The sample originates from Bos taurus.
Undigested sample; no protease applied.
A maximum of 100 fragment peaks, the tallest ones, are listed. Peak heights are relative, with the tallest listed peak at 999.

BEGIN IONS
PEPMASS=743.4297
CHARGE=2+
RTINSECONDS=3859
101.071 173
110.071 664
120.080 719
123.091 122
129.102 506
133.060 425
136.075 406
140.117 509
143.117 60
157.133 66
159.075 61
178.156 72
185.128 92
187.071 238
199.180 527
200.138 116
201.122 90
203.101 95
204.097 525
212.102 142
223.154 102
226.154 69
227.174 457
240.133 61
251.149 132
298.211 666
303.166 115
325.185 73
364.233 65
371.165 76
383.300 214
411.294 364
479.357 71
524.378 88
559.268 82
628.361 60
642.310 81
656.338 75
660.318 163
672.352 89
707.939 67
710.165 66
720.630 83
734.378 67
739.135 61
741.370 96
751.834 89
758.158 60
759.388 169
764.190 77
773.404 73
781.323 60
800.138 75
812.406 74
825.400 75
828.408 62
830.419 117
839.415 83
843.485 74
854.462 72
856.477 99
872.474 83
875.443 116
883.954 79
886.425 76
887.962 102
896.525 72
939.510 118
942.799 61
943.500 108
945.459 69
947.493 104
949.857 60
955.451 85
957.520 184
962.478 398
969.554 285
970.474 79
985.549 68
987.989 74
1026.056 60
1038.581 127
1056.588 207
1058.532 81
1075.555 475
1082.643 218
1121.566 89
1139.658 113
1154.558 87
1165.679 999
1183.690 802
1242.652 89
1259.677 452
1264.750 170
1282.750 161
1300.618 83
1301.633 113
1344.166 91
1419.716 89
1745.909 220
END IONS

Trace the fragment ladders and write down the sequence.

The 2+ precursor at m/z 743.4297 corresponds to a neutral mass of 1484.845 Da.

y series, C-terminal residue first, counted from water plus a proton (19.018):
y1 133.060: +114.042 = N
y2 204.097: +71.037 = A
y3 303.166: +99.069 = V
y? 875.443: +572.277 = a gap that this step does not resolve
y? 962.478: +87.035 = S
y? 1075.555: +113.077 = L/I
y? 1259.677: +184.122 = possibly A + L/I (order not shown)
The last y ion falls 226.18 short of MH+, which corresponds to tentatively L/I + L/I

From the N-terminus, the b series, with one proton (1.007) as its origin:
b2 227.174: +226.167 = tentatively L/I + L/I
b3 298.211: +71.037 = A
b4 411.294: +113.083 = L/I
b5 524.378: +113.084 = L/I
b? 969.554: +445.176 = a gap that this step does not resolve
b? 1082.643: +113.089 = L/I
b? 1183.690: +101.047 = T
b? 1282.750: +99.060 = V
The gap from the last b ion to the whole peptide (MH+, less water) is 185.09, which corresponds to possibly A + N, or G + Q (order not shown)

Joining the ladders at b 969.554 and y 875.443: 358.14 = a gap that this step does not resolve

The steps fix [gap 226.167]ALLS[gap 358.14]LTVAN, where a mass stands for residues that they leave open. Mass does not tell L from I, so L stands for either.

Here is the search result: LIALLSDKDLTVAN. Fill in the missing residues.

226.167 = LI (calculated 226.168)
358.14 = DKD (calculated 358.149)
Total: 1484.845 Da calculated, 1484.845 Da from the precursor.

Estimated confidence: very high
Matched peaks: 133.060 = y1; 204.097 = y2; 303.166 = y3; 875.443 = y8; 962.478 = y9; 1075.555 = y10; 1259.677 = y12; 227.174 = b2; 298.211 = b3; 411.294 = b4; 524.378 = b5; 969.554 = b9; 1082.643 = b10; 1183.690 = b11; 1282.750 = b12; 187.071 = y2-NH3; 1058.532 = y10-NH3; 1242.652 = y12-NH3; 1165.679 = b11-H2O; 1264.750 = b12-H2O; 199.180 = a2; 383.300 = a4; 157.133 = IA-CO internal; 185.128 = IA internal; 201.122 = LS internal